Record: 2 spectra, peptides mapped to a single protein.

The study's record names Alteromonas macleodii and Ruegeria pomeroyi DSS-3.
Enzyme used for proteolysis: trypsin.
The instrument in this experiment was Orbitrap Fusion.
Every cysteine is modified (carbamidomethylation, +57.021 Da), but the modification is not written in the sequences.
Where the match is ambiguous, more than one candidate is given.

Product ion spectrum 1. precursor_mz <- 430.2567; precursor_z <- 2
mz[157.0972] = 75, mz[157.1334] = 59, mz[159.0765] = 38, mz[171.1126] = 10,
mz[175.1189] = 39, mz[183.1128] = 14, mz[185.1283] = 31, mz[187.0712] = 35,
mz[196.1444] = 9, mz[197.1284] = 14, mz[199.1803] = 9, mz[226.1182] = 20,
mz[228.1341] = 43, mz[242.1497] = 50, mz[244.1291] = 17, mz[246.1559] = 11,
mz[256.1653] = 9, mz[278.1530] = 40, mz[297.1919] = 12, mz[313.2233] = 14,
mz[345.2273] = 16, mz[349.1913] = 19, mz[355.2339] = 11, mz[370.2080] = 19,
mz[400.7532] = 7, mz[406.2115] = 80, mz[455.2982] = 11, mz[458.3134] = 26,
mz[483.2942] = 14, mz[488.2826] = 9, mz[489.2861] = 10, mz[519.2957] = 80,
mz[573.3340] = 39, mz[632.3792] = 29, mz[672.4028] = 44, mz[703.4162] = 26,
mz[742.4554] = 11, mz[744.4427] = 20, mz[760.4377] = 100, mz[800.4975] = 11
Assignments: y2+ at 278.15, y3+ at 349.19, y4+ at 406.21, y5+ at 519.30, y6+ at 632.38, y7+ at 703.42, y8+ at 760.44, b2+ at 157.10, b3+ at 228.13, internal AI-CO at 157.13, internal IG at 171.11, internal AI at 185.13, internal GAI at 242.15, internal GAII at 355.23
Candidate: VGAIIGAMK
Reliability: near certain

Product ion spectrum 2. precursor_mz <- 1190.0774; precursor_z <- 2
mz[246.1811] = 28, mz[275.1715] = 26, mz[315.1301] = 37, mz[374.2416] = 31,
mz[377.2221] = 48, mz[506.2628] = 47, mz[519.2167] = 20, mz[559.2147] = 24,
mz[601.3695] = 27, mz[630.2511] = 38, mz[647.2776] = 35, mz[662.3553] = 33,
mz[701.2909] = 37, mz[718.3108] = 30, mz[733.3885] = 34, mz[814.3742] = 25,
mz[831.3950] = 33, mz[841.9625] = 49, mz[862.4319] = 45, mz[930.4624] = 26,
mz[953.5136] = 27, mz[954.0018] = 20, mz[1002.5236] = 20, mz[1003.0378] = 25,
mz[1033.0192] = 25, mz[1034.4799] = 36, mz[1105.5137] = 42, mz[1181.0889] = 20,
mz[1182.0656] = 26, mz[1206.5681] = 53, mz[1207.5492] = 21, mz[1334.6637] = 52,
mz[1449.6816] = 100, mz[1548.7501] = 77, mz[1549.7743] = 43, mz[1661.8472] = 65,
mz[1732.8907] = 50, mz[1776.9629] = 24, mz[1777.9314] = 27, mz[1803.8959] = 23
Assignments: y2+ at 246.18, y3+ at 377.22, y4+ at 506.26, y6+ at 662.36, y7+ at 733.39, y8+ at 862.43, y10+ at 1034.48, y11+ at 1105.51, y12+ at 1206.57, y13+ at 1334.66, y14+ at 1449.68, y15+ at 1548.75, y16+ at 1661.85, y17+ at 1732.89, y18+ at 1803.90, y20++ at 1033.02, b4+ at 315.13, b7+ at 647.28, b8+ at 718.31, b9+ at 831.40, b10+ at 930.46, b6-NH3+ at 559.21, b7-NH3+ at 630.25, b8-NH3+ at 701.29, b9-NH3+ at 814.37, prec-H2O++ at 1181.09
Candidate: GAADFNAALVDKTAGDEAGVEMVK
Reliability: near certain

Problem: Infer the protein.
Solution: Sulfonate ABC transporter, periplasmic sulfonate-binding protein (SPO3620, Q5LME3, Ruegeria pomeroyi).

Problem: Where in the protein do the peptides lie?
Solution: VGAIIGAMK (174-182), GAADFNAALVDKTAGDEAGVEMVK (247-270).

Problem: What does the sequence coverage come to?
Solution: covered=33; length=338 residues; coverage=10%